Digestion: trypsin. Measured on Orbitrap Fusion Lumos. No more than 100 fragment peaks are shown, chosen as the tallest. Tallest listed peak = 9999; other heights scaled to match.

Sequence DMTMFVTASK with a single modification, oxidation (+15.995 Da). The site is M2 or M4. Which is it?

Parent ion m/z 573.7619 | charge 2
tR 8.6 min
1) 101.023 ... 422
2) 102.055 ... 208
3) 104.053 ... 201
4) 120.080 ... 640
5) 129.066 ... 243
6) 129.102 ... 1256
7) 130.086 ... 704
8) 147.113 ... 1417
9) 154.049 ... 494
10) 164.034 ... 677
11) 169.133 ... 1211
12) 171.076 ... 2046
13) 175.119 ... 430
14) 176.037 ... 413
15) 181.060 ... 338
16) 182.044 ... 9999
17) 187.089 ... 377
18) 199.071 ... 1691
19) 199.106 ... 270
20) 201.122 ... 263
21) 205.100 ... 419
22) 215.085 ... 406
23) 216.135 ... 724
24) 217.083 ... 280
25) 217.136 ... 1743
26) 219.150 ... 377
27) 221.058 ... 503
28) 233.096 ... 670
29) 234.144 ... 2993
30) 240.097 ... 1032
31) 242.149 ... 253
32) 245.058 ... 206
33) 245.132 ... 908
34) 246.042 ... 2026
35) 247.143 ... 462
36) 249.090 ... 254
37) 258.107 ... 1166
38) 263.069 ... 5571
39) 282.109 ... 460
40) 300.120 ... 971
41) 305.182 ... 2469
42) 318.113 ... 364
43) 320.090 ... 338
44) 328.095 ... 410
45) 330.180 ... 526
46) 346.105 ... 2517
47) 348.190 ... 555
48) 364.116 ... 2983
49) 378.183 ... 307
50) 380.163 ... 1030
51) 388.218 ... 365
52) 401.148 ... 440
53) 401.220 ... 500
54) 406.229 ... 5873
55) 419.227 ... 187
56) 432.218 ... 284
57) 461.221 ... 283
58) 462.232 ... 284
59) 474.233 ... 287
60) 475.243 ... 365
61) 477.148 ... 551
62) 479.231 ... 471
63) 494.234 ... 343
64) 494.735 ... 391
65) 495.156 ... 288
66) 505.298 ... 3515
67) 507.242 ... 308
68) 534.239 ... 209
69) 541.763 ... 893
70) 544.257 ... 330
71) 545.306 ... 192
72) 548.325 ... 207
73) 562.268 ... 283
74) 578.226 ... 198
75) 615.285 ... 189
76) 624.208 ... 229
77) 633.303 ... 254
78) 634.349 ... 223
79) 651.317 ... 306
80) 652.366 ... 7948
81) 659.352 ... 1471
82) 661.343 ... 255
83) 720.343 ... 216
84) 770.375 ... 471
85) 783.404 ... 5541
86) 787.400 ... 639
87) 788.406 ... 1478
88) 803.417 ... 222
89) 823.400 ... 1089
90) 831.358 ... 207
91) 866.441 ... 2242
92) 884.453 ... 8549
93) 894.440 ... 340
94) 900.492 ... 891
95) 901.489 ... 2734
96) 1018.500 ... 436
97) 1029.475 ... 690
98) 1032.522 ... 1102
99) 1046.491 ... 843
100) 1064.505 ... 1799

b2 at 263.069, y7 at 783.404 and y8 at 884.453: consistent with M2, not with M4. The modification lies on M2, hence DM[Oxidation]TMFVTASK.

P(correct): 99%
What each peak is: 147.113 (y1), 234.144 (y2), 305.182 (y3), 406.229 (y4), 505.298 (y5), 652.366 (y6), 783.404 (y7), 884.453 (y8), 263.069 (b2), 364.116 (b3), 495.156 (b4), 129.102 (y1-H2O), 130.086 (y1-NH3), 216.135 (y2-H2O), 388.218 (y4-H2O), 634.349 (y6-H2O), 866.441 (y8-H2O), 507.242 (y9-H2O(2+)), 199.071 (b2-CH4SO), 245.058 (b2-H2O), 300.120 (b3-CH4SO), 346.105 (b3-H2O), 477.148 (b4-H2O), 578.226 (b5-CH4SO), 624.208 (b5-H2O), 541.763 (parent-CH4SO(2+)), 201.122 (internal VT), 205.100 (internal TM-CO), 215.085 (internal TM-H2O), 219.150 (internal FV-CO), 233.096 (internal TM), 247.143 (internal FV), 249.090 (internal M[Oxidation]T), 330.180 (internal FVT-H2O), 348.190 (internal FVT), 378.183 (internal MFV), 380.163 (internal TMF), 419.227 (internal FVTA), 479.231 (internal TMFV), 104.053 (M immonium), 120.080 (F immonium)